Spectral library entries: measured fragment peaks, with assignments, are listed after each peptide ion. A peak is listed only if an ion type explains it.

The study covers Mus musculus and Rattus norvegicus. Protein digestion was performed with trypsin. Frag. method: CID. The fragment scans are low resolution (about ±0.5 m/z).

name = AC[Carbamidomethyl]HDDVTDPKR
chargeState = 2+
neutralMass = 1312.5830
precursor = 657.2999
369.15 / 7% "b3"
383.26 / 4% "y3-17"
400.24 / 100% "y3"
484.21 / 8% "b4"
515.27 / 6% "y4"
541.82 / 64% "y9^2"
581.29 / 6% "b5-18"
599.20 / 12% "b5"
616.35 / 21% "y5"
617.41 / 4% "y5 13C"
621.82 / 14% "y10^2"
698.30 / 19% "b6"
715.45 / 21% "y6"
830.54 / 25% "y7"
831.53 / 3% "y7 13C"
896.36 / 8% "b8-18"
914.38 / 71% "b8"
915.42 / 4% "b8 13C"
945.50 / 29% "y8"
1082.55 / 14% "y9"
1139.55 / 5% "b10"
Match confidence: high

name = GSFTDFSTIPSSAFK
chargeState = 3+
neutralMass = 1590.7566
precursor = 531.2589
274.15 / 3% "b3-18"
318.59 / 22% "y6^2"
460.62 / 12% "y9-18^2 or y9-17^2"
469.62 / 34% "y9^2"
478.62 / 12% "b9^2"
539.36 / 3% "y5"
636.32 / 100% "y6"
637.47 / 4% "y6 13C"
650.94 / 2% "y12^2"
655.31 / 5% "b6"
749.46 / 4% "y7"
825.29 / 17% "b8-18"
826.19 / 2% "b8-18 13C"
843.36 / 13% "b8"
956.44 / 4% "b9"
Match confidence: high

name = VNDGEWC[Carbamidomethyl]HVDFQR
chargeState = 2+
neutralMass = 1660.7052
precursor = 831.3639
450.25 / 69% "y3"
451.25 / 11% "y3 13C"
548.29 / 7% "y4-17"
565.33 / 81% "y4"
566.30 / 17% "y4 13C"
574.63 / 16% "y8^2"
639.09 / 9% "y9^2"
658.47 / 8% "y10-18^2"
664.39 / 39% "y5"
665.47 / 13% "y5 13C"
667.53 / 100% "y10^2"
701.46 / 7% "b6"
725.03 / 53% "y11^2"
782.19 / 31% "y12^2"
801.41 / 84% "y6"
802.46 / 36% "y6 13C"
944.54 / 15% "y7-17"
945.47 / 11% "y7-17 13C"
961.48 / 60% "y7"
962.52 / 32% "y7 13C"
970.48 / 5% "a8"
998.42 / 20% "b8"
999.49 / 10% "b8 13C"
1069.40 / 6% "a9"
1079.59 / 5% "b9-18"
1080.53 / 9% "b9-17"
1097.61 / 29% "b9"
1098.53 / 21% "b9 13C"
1147.57 / 47% "y8"
1148.60 / 33% "y8 13C"
1212.53 / 29% "b10"
1213.50 / 17% "b10 13C"
1333.64 / 5% "y10"
1334.67 / 5% "y10 13C"
1448.66 / 7% "y11"
Match confidence: high

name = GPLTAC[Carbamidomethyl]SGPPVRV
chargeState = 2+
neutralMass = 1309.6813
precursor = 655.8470
274.15 / 13% "y2"
369.25 / 9% "b4"
422.28 / 11% "b5-18"
440.25 / 11% "b5"
470.33 / 11% "y4"
567.33 / 100% "y5"
597.43 / 26% "b12^2"
624.34 / 71% "y6"
627.39 / 8% "y12^2"
711.38 / 54% "y7"
726.35 / 18% "b8-18"
744.27 / 20% "b8"
871.42 / 88% "y8"
942.44 / 50% "y9"
1019.43 / 8% "b11-18"
1037.50 / 17% "b11"
1043.52 / 56% "y10"
1156.68 / 9% "y11"
Match confidence: high

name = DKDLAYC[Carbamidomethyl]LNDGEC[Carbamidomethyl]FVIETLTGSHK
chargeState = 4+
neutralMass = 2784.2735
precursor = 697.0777
472.20 / 6% "b4"
529.37 / 4% "y5"
543.14 / 20% "b5"
544.16 / 6% "b5 13C"
640.76 / 13% "y17^3"
706.20 / 12% "b6"
748.56 / 35% "y19^3"
761.06 / 9% "y13^2"
789.59 / 68% "y14^2"
847.08 / 59% "y15^2"
866.40 / 14% "b7"
867.52 / 7% "b7 13C"
872.41 / 8% "y8"
873.33 / 5% "y8 13C"
904.11 / 100% "y16^2"
951.94 / 17% "y17-17^2 or y17-18^2"
960.73 / 41% "y17^2"
979.40 / 8% "b8"
985.55 / 6% "y9"
1040.58 / 7% "y18^2"
Match confidence: high